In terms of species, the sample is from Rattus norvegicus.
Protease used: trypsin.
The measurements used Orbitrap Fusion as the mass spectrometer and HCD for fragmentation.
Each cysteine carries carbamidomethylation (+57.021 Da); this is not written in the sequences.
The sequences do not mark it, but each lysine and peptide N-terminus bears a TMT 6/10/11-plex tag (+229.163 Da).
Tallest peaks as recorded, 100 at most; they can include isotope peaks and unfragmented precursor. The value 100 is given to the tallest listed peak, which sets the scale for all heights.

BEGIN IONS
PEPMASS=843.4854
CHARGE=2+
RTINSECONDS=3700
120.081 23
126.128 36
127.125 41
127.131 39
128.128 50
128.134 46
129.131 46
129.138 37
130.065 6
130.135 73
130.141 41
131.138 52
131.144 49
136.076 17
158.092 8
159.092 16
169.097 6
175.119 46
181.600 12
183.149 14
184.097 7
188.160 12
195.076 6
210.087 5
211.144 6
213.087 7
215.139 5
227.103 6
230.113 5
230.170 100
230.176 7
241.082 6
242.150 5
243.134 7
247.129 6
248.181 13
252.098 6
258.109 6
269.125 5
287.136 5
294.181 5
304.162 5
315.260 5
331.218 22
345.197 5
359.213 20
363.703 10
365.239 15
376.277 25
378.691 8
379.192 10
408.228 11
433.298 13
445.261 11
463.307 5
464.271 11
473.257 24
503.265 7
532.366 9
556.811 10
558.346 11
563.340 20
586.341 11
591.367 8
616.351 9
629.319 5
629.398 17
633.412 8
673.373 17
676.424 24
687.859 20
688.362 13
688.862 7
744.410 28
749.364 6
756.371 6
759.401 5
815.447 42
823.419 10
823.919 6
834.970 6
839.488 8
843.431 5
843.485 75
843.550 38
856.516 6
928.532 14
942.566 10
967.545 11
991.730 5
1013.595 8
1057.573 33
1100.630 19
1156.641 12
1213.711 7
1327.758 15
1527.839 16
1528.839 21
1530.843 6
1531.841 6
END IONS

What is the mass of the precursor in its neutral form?
First m/z − 1.00728, then × 2: 1684.956 Da.

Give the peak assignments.
reporter ion at 126.13, reporter ion at 127.13, reporter ion at 127.13, reporter ion at 128.13, reporter ion at 128.13, reporter ion at 129.13, reporter ion at 129.14, reporter ion at 130.14, reporter ion at 130.14, reporter ion at 131.14, reporter ion at 131.14, y1-NH3+ at 158.09, y1+ at 175.12, internal-SAA at 230.11, whole tag at 230.17, y2-NH3+ at 287.14, y2+ at 304.16, a1+ at 331.22, b1+ at 359.21, a2+ at 445.26, b2+ at 473.26, a3+ at 558.35, b3+ at 586.34, y5+ at 629.40, b4+ at 673.37, b5+ at 744.41, b6+ at 815.45, p-NH3++ at 834.97, p++ at 843.49, b7+ at 928.53, y8+ at 942.57, y9+ at 1013.60, b8+ at 1057.57, y10+ at 1100.63, b9+ at 1156.64, y11+ at 1213.71, y12+ at 1327.76

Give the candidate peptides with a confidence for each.
ENLSAALEVILER (99%)